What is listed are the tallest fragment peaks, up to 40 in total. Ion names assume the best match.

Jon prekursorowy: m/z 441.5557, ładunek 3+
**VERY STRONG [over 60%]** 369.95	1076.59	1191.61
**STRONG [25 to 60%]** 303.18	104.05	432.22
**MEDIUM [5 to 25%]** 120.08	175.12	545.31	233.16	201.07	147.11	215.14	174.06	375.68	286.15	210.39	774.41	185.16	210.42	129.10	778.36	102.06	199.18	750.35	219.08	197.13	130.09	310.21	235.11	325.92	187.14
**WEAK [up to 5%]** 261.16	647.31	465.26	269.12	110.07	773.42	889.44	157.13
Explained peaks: 175.12 y1 +R | 303.18 y2 +Q | 432.22 y3 +E | 545.31 y4 +I | 773.42 y6 +EV | 465.26 y7^2+ +R | 1076.59 y8 +F | 1191.61 y9 +D | 778.36 b6 | 286.15 y2-NH3 | 219.08 a2 | 102.06 imm(E) | 104.05 imm(M) | 120.08 imm(F)
Possible sequences:
* MDFREVIEQR - 99%
Elemental formula: C56H91N17O18S; Calculated monoisotopic mass: 1321.6449 Da; Precursor mass error: +0.3 ppm; Intensity explained: 58%; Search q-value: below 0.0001; Taxon: Bacillus subtilis; Precursor neutral mass: 1321.645 Da; Residues the ladder does not order: E5-V6

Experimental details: Sample from Bacillus subtilis subsp. subtilis str. 168. The sample: strain: 168. Enzyme: trypsin. Instrument for these spectra: Q Exactive.